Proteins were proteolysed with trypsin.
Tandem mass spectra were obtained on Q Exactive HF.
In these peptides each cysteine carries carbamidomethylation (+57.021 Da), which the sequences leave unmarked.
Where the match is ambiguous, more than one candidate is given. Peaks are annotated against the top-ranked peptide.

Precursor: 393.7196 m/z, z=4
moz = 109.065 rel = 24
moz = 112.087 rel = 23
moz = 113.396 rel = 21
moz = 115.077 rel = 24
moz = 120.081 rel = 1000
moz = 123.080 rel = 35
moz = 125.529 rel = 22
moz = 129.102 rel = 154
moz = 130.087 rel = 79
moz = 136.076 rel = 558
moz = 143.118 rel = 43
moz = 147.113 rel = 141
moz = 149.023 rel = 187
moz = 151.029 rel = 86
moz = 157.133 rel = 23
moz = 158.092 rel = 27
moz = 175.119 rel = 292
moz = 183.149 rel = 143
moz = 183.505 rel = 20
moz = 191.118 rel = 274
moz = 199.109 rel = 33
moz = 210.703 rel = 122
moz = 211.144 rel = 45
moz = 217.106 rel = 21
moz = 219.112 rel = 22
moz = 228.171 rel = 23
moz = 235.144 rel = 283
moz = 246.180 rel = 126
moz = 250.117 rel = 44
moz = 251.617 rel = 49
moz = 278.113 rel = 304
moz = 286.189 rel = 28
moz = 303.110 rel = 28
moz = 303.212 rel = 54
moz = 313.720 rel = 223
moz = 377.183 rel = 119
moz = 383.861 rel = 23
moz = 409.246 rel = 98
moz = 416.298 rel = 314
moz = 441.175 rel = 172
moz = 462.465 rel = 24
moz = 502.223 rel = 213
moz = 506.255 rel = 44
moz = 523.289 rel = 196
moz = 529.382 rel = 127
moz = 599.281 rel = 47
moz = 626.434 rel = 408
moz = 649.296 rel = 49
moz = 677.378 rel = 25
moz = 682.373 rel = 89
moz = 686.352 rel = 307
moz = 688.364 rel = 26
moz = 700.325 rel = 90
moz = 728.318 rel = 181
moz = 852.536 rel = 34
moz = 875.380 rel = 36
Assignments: y1+ +R (175.12) | y2+ +K (303.21) | y3+ +I (416.30) | y4+ +I (529.38) | y5+ +P (626.43) | y5++ (313.72) | y7+ +PE (852.54) | y11++ (677.38) | b2+ +AF (219.11) | y1-NH3+ (158.09) | y2-NH3+ (286.19) | a2+ (191.12) | internal TERD (502.22) | imm R-NH3 (112.09) | imm F (120.08)
Putative peptide: AFTERDPEPIIKR, firm
Calculated monoisotopic mass: 1570.8467 Da
Share of listed intensity explained: 43%
Bonds covered: 7 of 12
Neutral mass: 1570.849 Da
Residues the ladder does not order: A1-F2, T3-D6, P7-E8